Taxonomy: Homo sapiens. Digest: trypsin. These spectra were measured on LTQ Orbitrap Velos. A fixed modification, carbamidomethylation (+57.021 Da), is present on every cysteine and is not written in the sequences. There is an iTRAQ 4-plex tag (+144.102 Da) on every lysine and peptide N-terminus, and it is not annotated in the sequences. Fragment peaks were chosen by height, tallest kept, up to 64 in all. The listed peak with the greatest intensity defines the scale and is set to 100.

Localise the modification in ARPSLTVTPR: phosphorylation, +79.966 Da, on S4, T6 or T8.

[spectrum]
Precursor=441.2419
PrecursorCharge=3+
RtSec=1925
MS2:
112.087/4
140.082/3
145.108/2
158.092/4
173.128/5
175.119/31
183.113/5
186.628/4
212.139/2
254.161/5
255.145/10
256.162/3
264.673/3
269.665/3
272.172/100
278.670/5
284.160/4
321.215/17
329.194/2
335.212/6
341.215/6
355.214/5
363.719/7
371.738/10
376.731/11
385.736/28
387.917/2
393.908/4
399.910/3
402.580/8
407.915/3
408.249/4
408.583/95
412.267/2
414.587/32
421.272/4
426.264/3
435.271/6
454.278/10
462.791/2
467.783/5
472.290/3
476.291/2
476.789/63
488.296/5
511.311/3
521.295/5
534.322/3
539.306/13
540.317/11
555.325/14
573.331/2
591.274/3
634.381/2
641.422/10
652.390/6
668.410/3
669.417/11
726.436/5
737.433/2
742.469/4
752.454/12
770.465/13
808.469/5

Supporting ion data: b6^2 at 385.736, b7^2 at 435.271 and b6 at 770.465. Fit: T8, not T6. Take b6^2 at 385.736, b7^2 at 435.271 and b6 at 770.465: this evidence fits T8 and not S4. So it is T8: ARPSLTVT(+79.97)PR.

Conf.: secure, 99%
Annotated peaks: Imm-R-17 (112.087) | cleaved tag (145.108) | y1-17 (158.092) | y1 (175.119) | b2^2 (186.628) | y2-18 (254.161) | y2-17 (255.145) | b4-18^2 (269.665) | y2 (272.172) | b4^2 (278.670) | b5^2 (335.212) | b6-18^2 (376.731) | b6^2 (385.736) | precursor-98^3 (408.583) | b7-18^2 (426.264) | b7^2 (435.271) | y4-98 (454.278) | b8-98^2 (476.789) | b4-17 (539.306) | y5-98 (555.325) | a5 (641.422) | b5-17 (652.390) | y6-98 (668.410) | b5 (669.417) | a6 (742.469) | b6-18 (752.454) | b6 (770.465)